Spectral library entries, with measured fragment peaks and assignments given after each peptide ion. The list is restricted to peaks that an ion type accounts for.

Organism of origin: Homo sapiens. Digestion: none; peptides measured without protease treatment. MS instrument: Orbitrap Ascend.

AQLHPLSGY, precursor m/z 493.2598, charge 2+
    110.071 -- 19 "imm(H)"
    136.076 -- 100 "imm(Y)"
    182.081 -- 100 "y1"
    200.103 -- 21 "b2"
    223.156 -- 6 "internal-LH-CO"
    239.103 -- 35 "y2"
    251.151 -- 9 "internal-LH"
    313.189 -- 9 "b3"
    326.135 -- 12 "y3"
    422.251 -- 20 "a4"
    450.247 -- 45 "b4"
    536.272 -- 53 "y5"
    547.301 -- 12 "b5"
    632.389 -- 14 "a6"
    655.320 -- 13 "y6-H2O"
    660.384 -- 22 "b6"
    673.328 -- 11 "y6"
    729.407 -- 10 "b7-H2O"
    747.415 -- 25 "b7"
    776.446 -- 5 "a8"
    786.421 -- 47 "y7"
    804.439 -- 47 "b8"
    897.452 -- 8 "y8-NH3"
Confidence: 0.99

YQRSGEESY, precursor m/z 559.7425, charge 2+
    136.076 -- 68 "imm(Y)"
    182.081 -- 55 "y1"
    251.103 -- 6 "y2-H2O"
    269.114 -- 46 "y2"
    292.130 -- 6 "b2"
    361.167 -- 5 "b6 2+"
    425.685 -- 8 "b7 2+"
    448.230 -- 9 "b3"
    460.197 -- 6 "b8-H2O 2+"
    469.203 -- 7 "b8 2+"
    721.327 -- 38 "b6"
    822.377 -- 21 "a7"
    827.354 -- 38 "y7"
    850.370 -- 100 "b7"
    909.409 -- 7 "a8"
    919.390 -- 35 "b8-H2O"
    937.399 -- 85 "b8"
    955.413 -- 9 "y8"
Confidence: 0.99

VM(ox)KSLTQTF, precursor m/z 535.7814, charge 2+
    120.081 -- 49 "imm(F)"
    166.086 -- 100 "y1"
    247.111 -- 12 "b2"
    267.134 -- 56 "y2"
    402.718 -- 8 "b7 2+"
    526.777 -- 16 "precursor-H2O 2+"
    575.323 -- 9 "b5"
    676.371 -- 12 "b6"
    740.435 -- 9 "b7-CH4SO"
    804.428 -- 15 "b7"
    806.438 -- 12 "y7-H2O"
    807.431 -- 14 "y7-NH3"
    824.453 -- 48 "y7"
    887.462 -- 44 "b8-H2O"
    971.488 -- 18 "y8"
Confidence: 0.99